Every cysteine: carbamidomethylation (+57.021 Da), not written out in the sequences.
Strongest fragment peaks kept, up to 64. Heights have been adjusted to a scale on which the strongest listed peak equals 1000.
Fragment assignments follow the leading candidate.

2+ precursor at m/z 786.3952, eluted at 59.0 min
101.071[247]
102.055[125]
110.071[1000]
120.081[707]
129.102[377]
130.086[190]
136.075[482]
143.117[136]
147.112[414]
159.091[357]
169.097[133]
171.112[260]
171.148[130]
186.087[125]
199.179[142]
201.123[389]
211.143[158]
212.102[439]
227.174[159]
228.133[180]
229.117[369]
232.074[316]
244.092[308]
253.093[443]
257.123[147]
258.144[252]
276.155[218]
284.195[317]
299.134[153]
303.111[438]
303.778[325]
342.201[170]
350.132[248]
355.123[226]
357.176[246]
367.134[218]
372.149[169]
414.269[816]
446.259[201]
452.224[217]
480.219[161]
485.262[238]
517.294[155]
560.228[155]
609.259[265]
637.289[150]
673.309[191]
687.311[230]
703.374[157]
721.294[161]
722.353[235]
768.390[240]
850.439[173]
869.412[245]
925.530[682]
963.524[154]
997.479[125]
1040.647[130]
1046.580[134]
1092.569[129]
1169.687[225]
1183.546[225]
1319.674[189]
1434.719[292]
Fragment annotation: y1 +K 147.112 | y2 +E 276.155 | y4 +GI 446.259 | y5 +A 517.294 | y6 +W 703.374 | y7 +F 850.439 | y8 +I 963.524 | y9 +E 1092.569 | y12 +DNI 1434.719 | b2 +HD 253.093 | b3 +N 367.134 | b4 +I 480.219 | b5 +E 609.259 | b7 +IF 869.412 | b10 +WAG 1183.546 | y1-H2O 129.102 | y1-NH3 130.086 | y2-H2O 258.144 | a4 452.224 | internal-NIE 357.176 | E immonium 102.055 | H immonium 110.071 | F immonium 120.081 | W immonium 159.091
Top hit: HDNIEIFWAGIEK (0.99)
Formula: C73H106N18O21; Error: -1.4 ppm; Explained intensity: 41%; Cleavages seen: 12 of 12; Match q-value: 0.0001; From protein: Alanine--glyoxylate aminotransferase (LOC116300507, A0A6P8I9I0); Protein positions: 296-308; Termini: one end was not made by the enzyme; Residues whose order the peaks leave open: none

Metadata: The sample is from Actinia fragacea. The protein sample was treated with trypsin for digestion. Peptides were fragmented with HCD and the spectra were recorded on Q Exactive HF.